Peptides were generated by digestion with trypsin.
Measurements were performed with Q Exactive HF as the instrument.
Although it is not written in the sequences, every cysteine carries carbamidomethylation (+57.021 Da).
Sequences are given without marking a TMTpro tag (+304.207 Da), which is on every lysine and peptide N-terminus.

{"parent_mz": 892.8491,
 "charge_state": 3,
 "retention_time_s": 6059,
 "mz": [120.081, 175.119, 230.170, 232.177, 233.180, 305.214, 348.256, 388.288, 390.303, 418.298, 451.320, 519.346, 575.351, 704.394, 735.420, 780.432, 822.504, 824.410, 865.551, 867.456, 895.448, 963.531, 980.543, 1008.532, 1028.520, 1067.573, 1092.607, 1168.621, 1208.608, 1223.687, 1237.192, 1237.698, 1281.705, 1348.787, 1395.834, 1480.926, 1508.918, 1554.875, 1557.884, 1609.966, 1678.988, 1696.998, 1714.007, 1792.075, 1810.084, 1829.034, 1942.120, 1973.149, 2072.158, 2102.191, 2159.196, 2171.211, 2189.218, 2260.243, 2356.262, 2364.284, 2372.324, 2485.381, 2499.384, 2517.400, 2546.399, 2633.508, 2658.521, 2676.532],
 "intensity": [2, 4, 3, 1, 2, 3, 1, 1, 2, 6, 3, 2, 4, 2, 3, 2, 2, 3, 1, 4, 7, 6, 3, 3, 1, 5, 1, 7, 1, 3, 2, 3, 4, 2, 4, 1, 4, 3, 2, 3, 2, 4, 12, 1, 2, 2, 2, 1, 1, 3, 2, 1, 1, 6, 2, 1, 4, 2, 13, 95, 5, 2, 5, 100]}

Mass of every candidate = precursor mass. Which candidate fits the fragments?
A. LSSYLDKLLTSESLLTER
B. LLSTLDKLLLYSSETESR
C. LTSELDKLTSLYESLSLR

(C)
The b and y ion matches total 2 for A, 2 for B and 23 for C.

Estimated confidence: high
What each peak is: 175.119 (y1) | 575.351 (y5) | 704.394 (y6) | 867.456 (y7) | 980.543 (y8) | 1067.573 (y9) | 1168.621 (y10) | 1281.705 (y11) | 1714.007 (y12) | 1829.034 (y13) | 1942.120 (y14) | 418.298 (b1) | 519.346 (b2) | 735.420 (b4) | 963.531 (b6) | 1395.834 (b7) | 1508.918 (b8) | 1609.966 (b9) | 1696.998 (b10) | 1810.084 (b11) | 1973.149 (b12) | 2102.191 (b13) | 2189.218 (b14) | 1678.988 (b10-H2O) | 1792.075 (b11-H2O) | 2171.211 (b14-H2O) | 2372.324 (b16-NH3) | 2485.381 (b17-NH3) | 390.303 (a1) | 1480.926 (a8) | 2676.532 (prec) | 305.214 (tag ion)